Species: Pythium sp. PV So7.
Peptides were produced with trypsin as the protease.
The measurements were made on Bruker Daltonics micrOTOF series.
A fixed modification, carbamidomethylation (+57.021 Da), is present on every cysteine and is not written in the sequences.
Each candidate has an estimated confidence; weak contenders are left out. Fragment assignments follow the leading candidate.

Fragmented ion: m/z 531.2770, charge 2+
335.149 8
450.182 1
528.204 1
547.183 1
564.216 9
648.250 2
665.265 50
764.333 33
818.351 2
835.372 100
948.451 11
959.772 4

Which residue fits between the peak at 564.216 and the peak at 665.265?
The spacing comes out at 101.049. That corresponds to threonine (T), residue mass 101.048.

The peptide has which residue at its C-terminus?
R, that is, arginine.

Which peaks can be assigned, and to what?
y(2)+ +CR 335.149
y(4)+ +ND 564.216
y(5)+ +T 665.265
y(6)+ +V 764.333
y(7)+ +A 835.372
y(8)+ +L 948.451
y(7)-NH3+ 818.351

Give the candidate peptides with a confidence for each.
LLAVTNDCR
Assignment confidence: firm

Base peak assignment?
m/z 835.372 is assigned as y(7)+, that is, the last 7 residues (AVTNDCR), charge 1+.